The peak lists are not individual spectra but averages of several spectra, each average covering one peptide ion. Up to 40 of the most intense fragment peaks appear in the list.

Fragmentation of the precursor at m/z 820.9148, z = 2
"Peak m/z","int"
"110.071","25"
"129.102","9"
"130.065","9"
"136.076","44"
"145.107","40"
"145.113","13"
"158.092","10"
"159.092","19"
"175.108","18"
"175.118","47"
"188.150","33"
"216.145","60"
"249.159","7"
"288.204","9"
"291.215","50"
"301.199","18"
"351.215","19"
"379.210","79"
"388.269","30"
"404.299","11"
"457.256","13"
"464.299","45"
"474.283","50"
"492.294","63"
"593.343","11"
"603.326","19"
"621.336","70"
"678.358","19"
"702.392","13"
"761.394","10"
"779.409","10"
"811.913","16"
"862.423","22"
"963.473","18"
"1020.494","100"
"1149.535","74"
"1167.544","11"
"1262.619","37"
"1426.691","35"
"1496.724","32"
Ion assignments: {"175.12": "y1", "288.20": "y2", "474.28": "y3", "603.33": "y4", "702.39": "y5", "862.42": "y6", "963.47": "y7", "1020.49": "y8", "1149.54": "y9", "1262.62": "y10", "216.15": "b1", "379.21": "b2", "492.29": "b3", "621.34": "b4", "678.36": "b5", "779.41": "b6", "1167.54": "b9", "158.09": "y1-NH3", "457.26": "y3-NH3", "761.39": "b6-H2O", "188.15": "a1", "351.22": "a2", "464.30": "a3", "593.34": "a4", "811.91": "precursor-H2O 2+", "136.08": "Y immonium", "159.09": "W immonium", "145.11": "cleaved tag"}
Match: (+144.10)-AYLEGTC(+57.02)VEWLR
Probability: 99%
Stretches of unproven order: none

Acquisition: Sample: Plasmodium falciparum. Fragmentation | HCD.